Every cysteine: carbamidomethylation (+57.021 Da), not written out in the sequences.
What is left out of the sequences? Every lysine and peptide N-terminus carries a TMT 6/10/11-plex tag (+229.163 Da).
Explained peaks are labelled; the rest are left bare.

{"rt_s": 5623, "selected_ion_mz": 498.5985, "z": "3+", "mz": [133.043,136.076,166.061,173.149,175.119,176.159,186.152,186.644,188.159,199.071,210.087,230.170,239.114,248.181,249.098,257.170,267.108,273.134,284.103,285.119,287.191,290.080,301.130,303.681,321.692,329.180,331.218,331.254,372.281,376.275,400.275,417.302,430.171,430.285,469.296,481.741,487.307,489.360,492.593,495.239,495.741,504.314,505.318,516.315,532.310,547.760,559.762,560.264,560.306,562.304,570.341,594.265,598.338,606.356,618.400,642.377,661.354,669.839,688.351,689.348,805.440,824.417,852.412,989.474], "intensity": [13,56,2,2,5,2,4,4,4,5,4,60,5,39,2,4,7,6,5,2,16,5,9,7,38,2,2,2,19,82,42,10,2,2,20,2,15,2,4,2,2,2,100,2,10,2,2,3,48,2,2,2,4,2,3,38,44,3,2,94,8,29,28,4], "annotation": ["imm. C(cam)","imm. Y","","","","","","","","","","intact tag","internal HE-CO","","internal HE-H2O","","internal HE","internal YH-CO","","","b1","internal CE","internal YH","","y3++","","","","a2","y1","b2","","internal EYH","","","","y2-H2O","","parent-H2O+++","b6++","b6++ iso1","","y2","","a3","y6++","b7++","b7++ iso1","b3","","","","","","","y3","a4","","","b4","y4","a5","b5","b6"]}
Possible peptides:
- GICEYHEK (high)
Modified residues: only the fixed ones; Intensity explained: 84%; Bonds covered: 7 of 7; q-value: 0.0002; Measured neutral mass: 1492.774 Da; Residues the ladder does not order: none

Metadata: Sample origin: Homo sapiens. The sample: material: lung tissue; clinical group: never-smoker lung adenocarcinoma without EGFR or ALK alteration; extract: tryptic peptides, high-pH reversed-phase fraction, global proteome; fraction: 9. Peptides were produced with trypsin as the protease. MS/MS on Q Exactive, fragmentation by HCD.